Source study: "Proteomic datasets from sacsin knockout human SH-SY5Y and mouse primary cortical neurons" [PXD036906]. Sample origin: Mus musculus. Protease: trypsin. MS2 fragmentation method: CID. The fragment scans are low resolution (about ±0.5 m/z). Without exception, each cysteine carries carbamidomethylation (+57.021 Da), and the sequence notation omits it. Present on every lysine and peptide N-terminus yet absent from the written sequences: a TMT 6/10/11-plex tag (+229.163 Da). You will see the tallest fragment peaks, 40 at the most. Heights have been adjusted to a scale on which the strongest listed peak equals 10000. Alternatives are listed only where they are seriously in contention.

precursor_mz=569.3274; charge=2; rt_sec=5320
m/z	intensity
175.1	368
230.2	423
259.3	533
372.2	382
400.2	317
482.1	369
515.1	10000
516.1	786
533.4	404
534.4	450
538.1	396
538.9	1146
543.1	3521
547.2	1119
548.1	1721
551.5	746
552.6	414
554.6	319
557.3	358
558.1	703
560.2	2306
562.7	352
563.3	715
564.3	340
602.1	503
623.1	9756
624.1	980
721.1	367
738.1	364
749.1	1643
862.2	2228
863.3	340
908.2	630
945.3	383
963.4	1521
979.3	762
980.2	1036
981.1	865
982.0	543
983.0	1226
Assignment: GLDSFLTR (confident, 99%)
PTMs: only the fixed ones
Elemental formula: C48[13C]4H85N12[15N]O15
Monoisotopic mass: 1136.6393 Da
Explained intensity: 61%
Bonds covered: 6 of 7
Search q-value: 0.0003
Source protein: Serine/threonine-protein phosphatase 1 regulatory subunit 10 (Ppp1r10, Q80W00)
Organism: Mus musculus
Peak annotations:
m/z 400.2: b2
m/z 515.1: b3
m/z 516.1: b3 iso1
m/z 560.2: p-H2O++
m/z 602.1: b4
m/z 623.1: y5
m/z 624.1: y5 iso1
m/z 738.1: y6
m/z 749.1: b5
m/z 862.2: b6
m/z 863.3: b6 iso1
m/z 945.3: b7-H2O
m/z 963.4: b7